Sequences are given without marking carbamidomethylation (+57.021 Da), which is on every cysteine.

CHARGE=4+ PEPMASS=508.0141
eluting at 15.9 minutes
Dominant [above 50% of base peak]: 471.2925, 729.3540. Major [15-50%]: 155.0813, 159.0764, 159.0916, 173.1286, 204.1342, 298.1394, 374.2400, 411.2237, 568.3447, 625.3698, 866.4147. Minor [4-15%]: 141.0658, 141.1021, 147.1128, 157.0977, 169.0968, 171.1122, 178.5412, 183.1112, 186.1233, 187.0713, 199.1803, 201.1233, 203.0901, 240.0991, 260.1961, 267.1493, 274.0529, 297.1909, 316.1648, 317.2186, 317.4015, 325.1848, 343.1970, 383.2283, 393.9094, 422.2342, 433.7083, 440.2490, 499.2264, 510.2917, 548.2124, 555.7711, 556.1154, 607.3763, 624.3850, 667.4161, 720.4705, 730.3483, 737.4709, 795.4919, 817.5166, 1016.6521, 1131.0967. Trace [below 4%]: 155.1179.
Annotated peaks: 147.1128 -> y(1)+ +K, 204.1342 -> y(2)+ +G, 317.2186 -> y(3)+ +L, 374.2400 -> y(4)+ +G, 471.2925 -> y(5)+ +P, 568.3447 -> y(6)+ +P, 625.3698 -> y(7)+ +G, 729.3540 -> b(6)+, 866.4147 -> b(7)+ +H, 433.7083 -> b(7)++, 499.2264 -> b(8)++ +M, 555.7711 -> b(9)++ +L, 186.1233 -> y(2)-H2O+, 155.0813 -> GP internal, 171.1122 -> GL internal, 173.1286 -> SL-CO internal, 183.1112 -> SL-H2O internal, 201.1233 -> SL internal, 325.1848 -> PGLG internal
Proposed peptide: RQESLDHMLFFGPPGLGK
Probability: 0.99
Competing matches: none
Theoretical neutral mass: 2028.0251 Da; Precursor error: +1.1 ppm; Share of listed intensity explained: 54%; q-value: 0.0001; Measured neutral mass: 2028.027 Da

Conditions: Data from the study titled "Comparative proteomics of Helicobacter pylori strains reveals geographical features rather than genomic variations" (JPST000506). Experimental condition: organism: Helicobacter pylori. Digestion enzyme: trypsin.